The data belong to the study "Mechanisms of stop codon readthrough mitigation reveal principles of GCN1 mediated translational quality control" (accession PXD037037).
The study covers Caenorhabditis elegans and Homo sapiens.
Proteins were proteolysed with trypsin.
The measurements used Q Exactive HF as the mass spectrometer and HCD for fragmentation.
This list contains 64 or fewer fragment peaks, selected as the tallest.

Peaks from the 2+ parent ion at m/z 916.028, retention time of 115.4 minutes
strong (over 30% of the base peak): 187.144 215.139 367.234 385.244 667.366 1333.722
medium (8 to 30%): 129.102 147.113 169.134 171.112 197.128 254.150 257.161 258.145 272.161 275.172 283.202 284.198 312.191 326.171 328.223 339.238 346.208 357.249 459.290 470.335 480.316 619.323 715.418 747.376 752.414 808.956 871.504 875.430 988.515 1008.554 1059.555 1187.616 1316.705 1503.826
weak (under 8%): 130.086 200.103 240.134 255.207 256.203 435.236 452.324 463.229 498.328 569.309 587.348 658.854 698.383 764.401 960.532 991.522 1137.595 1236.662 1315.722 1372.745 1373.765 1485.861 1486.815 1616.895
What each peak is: 129.10 -> y1-18 | 130.09 -> y1-17 | 147.11 -> y1 | 171.11 -> int IG | 187.14 -> a2 | 197.13 -> b2-18 | 200.10 -> int AQ | 215.14 -> b2 | 257.16 -> y2-18 | 258.15 -> y2-17 | 275.17 -> y2 | 284.20 -> int IIG | 326.17 -> int PVE | 328.22 -> b3 | 346.21 -> y3 | 357.25 -> a4 | 367.23 -> b4-18 | 385.24 -> b4 | 459.29 -> y4 | 463.23 -> int PVEH | 470.34 -> a5 | 480.32 -> b5-18 | 498.33 -> b5 | 569.31 -> y10(2+) | 587.35 -> y5 | 619.32 -> int PVEHGV | 658.85 -> y12-17(2+) | 667.37 -> y12(2+) | 698.38 -> y6-17 | 715.42 -> y6 | 752.41 -> y14(2+) | 808.96 -> y15(2+) | 871.50 -> y8 | 991.52 -> y9-17 | 1008.55 -> y9 | 1137.60 -> y10 | 1236.66 -> y11 | 1315.72 -> y12-18 | 1316.71 -> y12-17 | 1333.72 -> y12 | 1372.75 -> b13 | 1485.86 -> b14 | 1486.82 -> y14-17 | 1503.83 -> y14 | 1616.90 -> y15
Likeliest peptide: TIIGLPVEHGVQQLAQK (very high)
PTMs: none | Matched intensity: 82% | Bonds covered: 14 of 16 | Species: Caenorhabditis elegans